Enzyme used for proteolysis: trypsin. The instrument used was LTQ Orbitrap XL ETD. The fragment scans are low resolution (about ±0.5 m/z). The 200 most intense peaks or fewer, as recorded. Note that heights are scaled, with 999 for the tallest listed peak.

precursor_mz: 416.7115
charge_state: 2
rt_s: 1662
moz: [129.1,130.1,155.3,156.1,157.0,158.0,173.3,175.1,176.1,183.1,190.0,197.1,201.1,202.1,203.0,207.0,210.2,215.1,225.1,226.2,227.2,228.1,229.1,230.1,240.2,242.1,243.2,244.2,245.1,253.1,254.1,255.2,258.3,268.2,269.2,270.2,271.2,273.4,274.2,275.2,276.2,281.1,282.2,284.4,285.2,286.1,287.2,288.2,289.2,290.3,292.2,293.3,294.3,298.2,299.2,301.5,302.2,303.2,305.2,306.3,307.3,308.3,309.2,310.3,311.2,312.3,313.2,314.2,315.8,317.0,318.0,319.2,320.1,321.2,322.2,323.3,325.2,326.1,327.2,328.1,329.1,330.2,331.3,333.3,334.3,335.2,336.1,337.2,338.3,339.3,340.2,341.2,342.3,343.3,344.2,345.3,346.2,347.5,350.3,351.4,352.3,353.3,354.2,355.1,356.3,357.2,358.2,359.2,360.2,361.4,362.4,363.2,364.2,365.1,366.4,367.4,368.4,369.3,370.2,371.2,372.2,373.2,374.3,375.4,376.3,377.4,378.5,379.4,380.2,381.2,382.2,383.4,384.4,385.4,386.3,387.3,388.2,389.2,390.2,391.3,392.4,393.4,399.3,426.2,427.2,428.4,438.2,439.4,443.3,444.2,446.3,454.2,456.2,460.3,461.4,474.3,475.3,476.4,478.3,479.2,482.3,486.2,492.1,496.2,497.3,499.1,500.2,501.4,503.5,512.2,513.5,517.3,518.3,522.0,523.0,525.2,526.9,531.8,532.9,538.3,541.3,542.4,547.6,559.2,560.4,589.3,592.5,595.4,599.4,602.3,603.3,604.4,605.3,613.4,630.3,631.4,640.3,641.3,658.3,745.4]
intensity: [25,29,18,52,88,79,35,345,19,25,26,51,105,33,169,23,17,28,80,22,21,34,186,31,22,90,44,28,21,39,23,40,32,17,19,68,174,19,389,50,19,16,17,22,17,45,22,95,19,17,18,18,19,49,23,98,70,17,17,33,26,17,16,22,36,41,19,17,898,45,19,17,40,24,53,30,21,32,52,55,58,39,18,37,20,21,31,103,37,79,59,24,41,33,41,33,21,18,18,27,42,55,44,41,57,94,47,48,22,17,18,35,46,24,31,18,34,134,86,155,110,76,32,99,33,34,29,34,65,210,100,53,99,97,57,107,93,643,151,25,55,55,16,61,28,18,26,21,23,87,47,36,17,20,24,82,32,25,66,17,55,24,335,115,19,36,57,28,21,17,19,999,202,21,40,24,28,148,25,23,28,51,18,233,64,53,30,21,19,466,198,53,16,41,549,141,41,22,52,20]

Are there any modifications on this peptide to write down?
No, none.

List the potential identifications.
SDIQDVR
Probability: 0.99

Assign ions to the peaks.
157.0 y1-H2O, 175.1 y1 or a2, 203.0 b2, 274.2 y2, 288.2 a3, 315.8 y5 2+, 371.2 y3-H2O, 389.2 y3, 390.2 y3 iso1, 426.2 b4-H2O, 444.2 b4, 517.3 y4, 518.3 y4 iso1, 559.2 b5, 560.4 b5 iso1, 630.3 y5, 631.4 y5 iso1, 640.3 b6-H2O, 658.3 b6

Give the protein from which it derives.
Pyruvate dehydrogenase E1 component subunit alpha (TCDM_05264, V5AZ52), residues 296 to 302.

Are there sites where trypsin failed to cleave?
Missed sites: 0.

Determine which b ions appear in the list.
b2, b4, b5 and b6.

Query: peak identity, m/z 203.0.
Ion b2 is the peak at m/z 203.0: the first 2 residues (SD), charge 1+.